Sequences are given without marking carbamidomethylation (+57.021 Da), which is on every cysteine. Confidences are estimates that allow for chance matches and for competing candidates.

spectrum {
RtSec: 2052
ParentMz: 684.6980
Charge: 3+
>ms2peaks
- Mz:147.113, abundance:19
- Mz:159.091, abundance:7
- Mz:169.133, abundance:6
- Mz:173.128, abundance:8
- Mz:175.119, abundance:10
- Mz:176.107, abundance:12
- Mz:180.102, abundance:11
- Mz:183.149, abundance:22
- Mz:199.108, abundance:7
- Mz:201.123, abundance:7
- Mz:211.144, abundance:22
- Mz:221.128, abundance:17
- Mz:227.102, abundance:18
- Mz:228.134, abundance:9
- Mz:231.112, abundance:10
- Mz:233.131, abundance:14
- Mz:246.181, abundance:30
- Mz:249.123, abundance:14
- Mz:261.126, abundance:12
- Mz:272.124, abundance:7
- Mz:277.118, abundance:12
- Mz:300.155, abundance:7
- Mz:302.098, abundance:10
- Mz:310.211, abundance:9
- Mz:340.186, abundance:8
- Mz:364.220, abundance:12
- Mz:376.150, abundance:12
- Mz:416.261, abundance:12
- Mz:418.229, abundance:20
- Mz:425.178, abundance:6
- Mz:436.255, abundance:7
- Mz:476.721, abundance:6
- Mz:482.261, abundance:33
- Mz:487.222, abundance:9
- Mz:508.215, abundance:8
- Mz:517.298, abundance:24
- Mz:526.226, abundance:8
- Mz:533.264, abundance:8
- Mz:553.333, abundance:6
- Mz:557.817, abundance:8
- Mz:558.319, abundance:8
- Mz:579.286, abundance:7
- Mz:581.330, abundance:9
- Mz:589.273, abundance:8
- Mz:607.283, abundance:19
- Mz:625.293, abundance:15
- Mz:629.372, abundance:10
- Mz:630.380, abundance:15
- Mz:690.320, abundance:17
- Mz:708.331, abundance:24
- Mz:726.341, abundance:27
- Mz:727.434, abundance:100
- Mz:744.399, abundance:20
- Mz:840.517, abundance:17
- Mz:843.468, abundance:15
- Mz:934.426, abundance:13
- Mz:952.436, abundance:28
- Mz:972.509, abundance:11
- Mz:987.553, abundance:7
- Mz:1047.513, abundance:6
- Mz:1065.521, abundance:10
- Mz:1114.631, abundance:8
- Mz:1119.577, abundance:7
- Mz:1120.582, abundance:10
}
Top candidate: ETGHTVTPEIM(+15.99)IPLVGDVK (almost certain)
Modified residues: oxidation on M11
Chemical formula: C90H150N22O30S
Precursor error: +5.5 ppm
Intensity explained: 68%
Cleavages seen: 13 of 18
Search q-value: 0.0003
Marked peaks:
ion	m/z
y7+	727.43
int. PLVGD	482.26
y2+	246.18
b9+	952.44
b7+	726.34
b7-H2O+	708.33
y5+	517.30
int. IP	211.14
int. IP-CO	183.15
y4+	418.23
y1+	147.11
b6-H2O+	607.28
int. PE	227.10
y8+	840.52
y6+	630.38
b6+	625.29
int. IM(+15.99)-CO	233.13
b9-H2O+	934.43
int. IM(+15.99)	261.13
y7++	364.22
b10+	1065.52
int. PEIM(+15.99)	487.22
int. PLVGDV	581.33
int. PLV	310.21
b5+	526.23
b5-H2O+	508.22
int. TV-CO	173.13
int. PEI	340.19
b10++	533.26
int. TP	199.11
int. TV	201.12
int. VGD	272.12
y9+	987.55
b9++	476.72
b4+	425.18
b10-H2O+	1047.51

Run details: Protease used: trypsin. Acquired on Q Exactive with HCD.